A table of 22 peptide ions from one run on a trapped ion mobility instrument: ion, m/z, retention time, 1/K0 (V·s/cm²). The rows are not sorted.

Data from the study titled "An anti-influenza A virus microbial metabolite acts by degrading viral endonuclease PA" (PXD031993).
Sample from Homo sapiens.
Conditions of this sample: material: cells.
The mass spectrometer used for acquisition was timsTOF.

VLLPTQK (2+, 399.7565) RT 22.7 min; 1/K0 = 0.766
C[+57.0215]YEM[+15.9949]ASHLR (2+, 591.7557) RT 8.2 min; 1/K0 = 0.939
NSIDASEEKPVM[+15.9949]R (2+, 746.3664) RT 9.1 min; 1/K0 = 1.036
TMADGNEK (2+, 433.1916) RT 4.2 min; 1/K0 = 0.774
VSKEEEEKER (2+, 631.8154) RT 0.0 min; 1/K0 = 0.932
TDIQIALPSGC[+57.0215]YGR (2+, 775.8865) RT 51.8 min; 1/K0 = 1.047
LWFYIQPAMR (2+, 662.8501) RT 74.1 min; 1/K0 = 0.959
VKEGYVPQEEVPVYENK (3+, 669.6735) RT 32.9 min; 1/K0 = 0.870
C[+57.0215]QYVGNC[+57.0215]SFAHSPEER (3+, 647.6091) RT 20.9 min; 1/K0 = 0.920
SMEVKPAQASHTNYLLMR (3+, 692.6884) RT 33.6 min; 1/K0 = 0.994
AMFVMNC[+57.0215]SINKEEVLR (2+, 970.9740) RT 49.1 min; 1/K0 = 1.209
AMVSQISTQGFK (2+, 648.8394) RT 35.7 min; 1/K0 = 0.965
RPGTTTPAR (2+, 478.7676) RT 7.2 min; 1/K0 = 0.826
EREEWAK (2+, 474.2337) RT 7.6 min; 1/K0 = 0.828
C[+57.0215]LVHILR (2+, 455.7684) RT 28.6 min; 1/K0 = 0.845
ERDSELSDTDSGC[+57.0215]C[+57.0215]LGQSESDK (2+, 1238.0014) RT 16.7 min; 1/K0 = 1.247
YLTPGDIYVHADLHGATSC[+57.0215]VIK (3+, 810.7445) RT 53.8 min; 1/K0 = 1.031
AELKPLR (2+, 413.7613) RT 11.0 min; 1/K0 = 0.844
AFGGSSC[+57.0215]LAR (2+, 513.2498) RT 18.0 min; 1/K0 = 0.865
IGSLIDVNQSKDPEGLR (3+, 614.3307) RT 39.2 min; 1/K0 = 0.864
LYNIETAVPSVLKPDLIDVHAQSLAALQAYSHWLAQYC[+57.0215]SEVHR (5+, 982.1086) RT 86.5 min; 1/K0 = 1.144
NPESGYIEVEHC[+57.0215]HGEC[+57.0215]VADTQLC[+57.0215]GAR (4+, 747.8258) RT 32.1 min; 1/K0 = 0.971